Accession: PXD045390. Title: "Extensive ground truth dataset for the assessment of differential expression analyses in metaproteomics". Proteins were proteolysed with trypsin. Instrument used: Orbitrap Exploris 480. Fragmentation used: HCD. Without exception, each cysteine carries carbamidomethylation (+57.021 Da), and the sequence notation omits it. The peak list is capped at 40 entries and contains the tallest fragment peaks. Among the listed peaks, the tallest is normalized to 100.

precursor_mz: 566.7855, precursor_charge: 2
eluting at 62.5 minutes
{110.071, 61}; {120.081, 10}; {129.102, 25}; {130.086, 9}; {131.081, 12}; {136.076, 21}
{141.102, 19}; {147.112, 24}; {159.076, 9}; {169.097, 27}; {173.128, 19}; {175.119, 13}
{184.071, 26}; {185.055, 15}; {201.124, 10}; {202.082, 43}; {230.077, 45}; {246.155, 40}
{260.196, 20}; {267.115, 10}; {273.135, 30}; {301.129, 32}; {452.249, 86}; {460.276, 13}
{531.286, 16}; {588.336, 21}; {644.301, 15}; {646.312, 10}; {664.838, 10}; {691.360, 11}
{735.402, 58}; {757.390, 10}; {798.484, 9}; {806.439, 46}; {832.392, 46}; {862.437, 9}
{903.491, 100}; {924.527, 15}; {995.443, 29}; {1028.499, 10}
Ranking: {"NDPAFQAELK": "99%"}
Modified residues: none | Formula: C50H77N13O17 | Calculated monoisotopic mass: 1131.5560 Da | Mass error: +0.4 ppm
Peaks accounted for:
{110.071, 61} unassigned; {120.081, 10} imm(F); {129.102, 25} y1-18; {130.086, 9} y1-17; {131.081, 12} unassigned; {136.076, 21} unassigned
{141.102, 19} internal PA-28; {147.112, 24} y1; {159.076, 9} unassigned; {169.097, 27} internal PA; {173.128, 19} unassigned; {175.119, 13} unassigned
{184.071, 26} unassigned; {185.055, 15} unassigned; {201.124, 10} unassigned; {202.082, 43} a2; {230.077, 45} b2; {246.155, 40} unassigned
{260.196, 20} y2; {267.115, 10} unassigned; {273.135, 30} unassigned; {301.129, 32} unassigned; {452.249, 86} y8^2+; {460.276, 13} y4
{531.286, 16} unassigned; {588.336, 21} y5; {644.301, 15} internal PAFQAE; {646.312, 10} unassigned; {664.838, 10} unassigned; {691.360, 11} unassigned
{735.402, 58} y6; {757.390, 10} unassigned; {798.484, 9} unassigned; {806.439, 46} y7; {832.392, 46} unassigned; {862.437, 9} unassigned
{903.491, 100} y8; {924.527, 15} unassigned; {995.443, 29} unassigned; {1028.499, 10} unassigned